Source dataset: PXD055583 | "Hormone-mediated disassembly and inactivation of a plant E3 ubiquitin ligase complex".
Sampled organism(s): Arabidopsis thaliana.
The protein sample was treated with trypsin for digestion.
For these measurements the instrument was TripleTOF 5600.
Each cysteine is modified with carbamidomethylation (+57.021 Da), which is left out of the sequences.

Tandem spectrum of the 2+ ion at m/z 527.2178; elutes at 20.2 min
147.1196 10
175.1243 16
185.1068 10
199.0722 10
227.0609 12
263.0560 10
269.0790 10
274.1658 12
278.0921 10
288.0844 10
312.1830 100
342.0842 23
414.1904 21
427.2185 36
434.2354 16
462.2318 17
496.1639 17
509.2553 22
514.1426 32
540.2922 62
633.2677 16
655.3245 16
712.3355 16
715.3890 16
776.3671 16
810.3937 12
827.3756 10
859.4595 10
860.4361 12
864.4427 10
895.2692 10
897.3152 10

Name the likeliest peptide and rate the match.
(pyro)-QDDGDLDHR
Certainty: 99%
Alternatives: none

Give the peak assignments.
y1 175.1243; y2 312.1830; y4 540.2922; y5 655.3245; y6 712.3355; y7 827.3756; y7++ 414.1904; b5 514.1426; a2 199.0722; internal-DDG 288.0844

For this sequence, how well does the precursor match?
With a calculated m/z of 527.2152, the error comes to +4.9 ppm.